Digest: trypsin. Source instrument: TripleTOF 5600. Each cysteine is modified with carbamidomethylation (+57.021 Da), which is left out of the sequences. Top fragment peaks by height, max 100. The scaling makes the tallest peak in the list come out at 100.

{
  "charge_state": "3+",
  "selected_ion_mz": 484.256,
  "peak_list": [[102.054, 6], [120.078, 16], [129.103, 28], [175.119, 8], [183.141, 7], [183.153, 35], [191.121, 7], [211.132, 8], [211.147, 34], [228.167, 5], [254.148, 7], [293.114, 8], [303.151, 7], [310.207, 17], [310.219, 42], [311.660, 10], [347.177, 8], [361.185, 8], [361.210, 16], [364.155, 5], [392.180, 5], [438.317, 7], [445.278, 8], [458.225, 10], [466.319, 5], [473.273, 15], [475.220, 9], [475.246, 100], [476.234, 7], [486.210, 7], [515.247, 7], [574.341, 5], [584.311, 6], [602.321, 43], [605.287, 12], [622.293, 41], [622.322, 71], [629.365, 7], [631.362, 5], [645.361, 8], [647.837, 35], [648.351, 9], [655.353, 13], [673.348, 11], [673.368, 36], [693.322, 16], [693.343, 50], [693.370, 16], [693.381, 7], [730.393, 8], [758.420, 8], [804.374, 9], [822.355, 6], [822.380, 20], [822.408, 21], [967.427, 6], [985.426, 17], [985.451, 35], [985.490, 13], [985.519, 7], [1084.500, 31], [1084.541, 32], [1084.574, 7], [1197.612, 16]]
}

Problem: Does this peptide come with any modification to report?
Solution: None.

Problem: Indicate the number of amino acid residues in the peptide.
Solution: Number of residues: 12.

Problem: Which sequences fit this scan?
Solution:
- GVPLVYEAFNWR (0.99)

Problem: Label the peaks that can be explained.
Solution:
- y1, 175.119
- y3, 475.246
- y4, 622.322
- y4^2, 311.660
- y5, 693.343
- y5^2, 347.177
- y6, 822.380
- y7, 985.451
- y8, 1084.541
- y9, 1197.612
- y10^2, 647.837
- b3, 254.148
- b6, 629.365
- b7, 758.420
- y4-NH3, 605.287
- y4-NH3^2, 303.151
- y6-H2O, 804.374
- y7-H2O, 967.427
- a2, 129.103
- internal YE, 293.114
- internal YEA, 364.155
- internal PLVYE, 602.321
- immonium F, 120.078